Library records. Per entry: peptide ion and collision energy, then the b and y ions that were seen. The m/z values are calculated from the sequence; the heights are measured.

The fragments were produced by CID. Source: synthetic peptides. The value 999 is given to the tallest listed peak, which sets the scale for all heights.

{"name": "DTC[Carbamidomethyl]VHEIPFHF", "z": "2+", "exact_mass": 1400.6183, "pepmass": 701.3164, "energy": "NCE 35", "mz_array": [217.082, 303.145, 307.124, 377.113, 395.200, 428.187, 450.214, 463.730, 476.181, 513.264, 547.266, 593.279, 613.240, 618.777, 643.803, 660.350, 742.282, 789.393, 855.367, 926.452, 952.419, 1025.520, 1099.488, 1185.551, 1236.547], "intensity_array": [6, 186, 3, 65, 1, 1, 33, 51, 36, 42, 818, 170, 150, 826, 298, 237, 314, 146, 999, 367, 33, 71, 389, 22, 9], "ion": ["b2", "y2", "b5²⁺", "b3", "y6²⁺", "b7²⁺", "y3", "y7²⁺", "b4", "y8²⁺", "y4", "y9²⁺", "b5", "b10²⁺", "y10²⁺", "y5", "b6", "y6", "b7", "y7", "b8", "y8", "b9", "y9", "b10"]}

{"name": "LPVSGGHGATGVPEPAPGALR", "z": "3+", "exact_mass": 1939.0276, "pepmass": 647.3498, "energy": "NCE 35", "mz_array": [211.144, 257.161, 288.203, 310.213, 341.206, 353.188, 359.240, 388.706, 397.245, 416.262, 439.230, 454.253, 454.266, 467.741, 503.788, 511.287, 513.314, 517.275, 565.801, 584.352, 618.341, 630.323, 678.849, 681.404, 705.368, 714.367, 715.381, 762.894, 772.402, 776.405, 810.447, 815.918, 826.923, 865.453, 877.453, 883.465, 907.500, 934.474, 1006.568, 1033.542, 1063.589, 1164.637, 1259.638], "intensity_array": [4, 12, 2, 5, 88, 5, 1, 1, 9, 5, 12, 999, 999, 78, 52, 1, 77, 537, 25, 6, 3, 216, 5, 438, 8, 43, 1, 2, 4, 10, 21, 23, 4, 35, 4, 3, 609, 22, 2, 684, 4, 6, 28], "ion": ["b2", "y5²⁺", "y2", "b3", "y7²⁺", "b8²⁺", "y3", "b9²⁺", "b4", "y4", "b10²⁺", "y9²⁺", "b5", "b11²⁺", "y10²⁺", "b6", "y5", "b12²⁺", "b13²⁺", "y6", "y13²⁺", "b14²⁺", "b15²⁺", "y7", "b8", "b16²⁺", "y15²⁺", "b17²⁺", "y17²⁺", "b9", "y8", "y18²⁺", "b19²⁺", "y19²⁺", "b10", "b20²⁺", "y9", "b11", "y10", "b12", "y11", "y12", "b14"]}

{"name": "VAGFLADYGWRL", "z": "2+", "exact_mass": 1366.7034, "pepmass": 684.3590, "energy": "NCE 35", "mz_array": [228.134, 288.203, 375.203, 405.201, 474.282, 488.287, 497.261, 531.304, 559.324, 570.795, 599.306, 618.812, 634.825, 674.351, 694.367, 809.394, 837.414, 880.431, 894.436, 993.515, 1080.515, 1140.584, 1197.605, 1236.616, 1268.642], "intensity_array": [30, 108, 81, 1, 118, 166, 23, 347, 142, 20, 49, 999, 38, 84, 265, 464, 139, 800, 71, 457, 112, 42, 146, 3, 14], "ion": ["b3", "y2", "b4", "y6²⁺", "y3", "b5", "y8²⁺", "y4", "b6", "y9²⁺", "y10²⁺", "b11²⁺", "y11²⁺", "b7", "y5", "y6", "b8", "y7", "b9", "y8", "b10", "y9", "y10", "b11", "y11"]}

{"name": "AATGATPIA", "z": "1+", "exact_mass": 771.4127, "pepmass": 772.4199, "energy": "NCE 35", "mz_array": [300.192, 301.151, 372.188, 401.239, 472.277, 473.235, 529.298, 570.288, 630.346, 683.372, 701.383], "intensity_array": [189, 45, 57, 298, 20, 999, 135, 52, 303, 775, 7], "ion": ["y3", "b4", "b5", "y4", "y5", "b6", "y6", "b7", "y7", "b8", "y8"]}